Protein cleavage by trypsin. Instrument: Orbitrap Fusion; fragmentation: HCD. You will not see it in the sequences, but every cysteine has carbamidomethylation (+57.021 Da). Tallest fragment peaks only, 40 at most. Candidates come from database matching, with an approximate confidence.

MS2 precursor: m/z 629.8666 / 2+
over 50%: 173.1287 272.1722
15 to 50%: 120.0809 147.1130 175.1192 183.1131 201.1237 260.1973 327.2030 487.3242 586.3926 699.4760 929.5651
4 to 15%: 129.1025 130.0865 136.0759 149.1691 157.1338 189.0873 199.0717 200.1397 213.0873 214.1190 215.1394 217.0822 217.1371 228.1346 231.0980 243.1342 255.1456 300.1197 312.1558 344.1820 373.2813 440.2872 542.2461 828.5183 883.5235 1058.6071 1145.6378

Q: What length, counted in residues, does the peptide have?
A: It contains 11 residues.

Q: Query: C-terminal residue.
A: Lysine (K).

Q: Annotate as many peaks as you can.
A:
- y1 +K, 147.1130
- y2 +L, 260.1973
- y3 +I, 373.2813
- y4 +N, 487.3242
- y5 +V, 586.3926
- y6 +L, 699.4760
- y7 +E, 828.5183
- y8 +T, 929.5651
- y9 +E, 1058.6071
- y10 +S, 1145.6378
- b2 +LS, 201.1237
- y1-H2O, 129.1025
- y1-NH3, 130.0865
- b2-H2O, 183.1131
- b3-H2O, 312.1558
- b5-H2O, 542.2461
- a2, 173.1287
- int(SE-CO), 189.0873
- int(SE-H2O), 199.0717
- int(NI-CO), 200.1397
- int(ET-H2O), 213.0873
- int(VN), 214.1190
- int(EL-CO), 215.1394
- int(SE), 217.0822
- int(NI), 228.1346
- int(ET), 231.0980
- int(EL), 243.1342
- int(LVN), 327.2030
- int(TEL), 344.1820
- int(LVNI), 440.2872

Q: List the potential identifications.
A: LSETELVNILK
Chance of being right: 0.99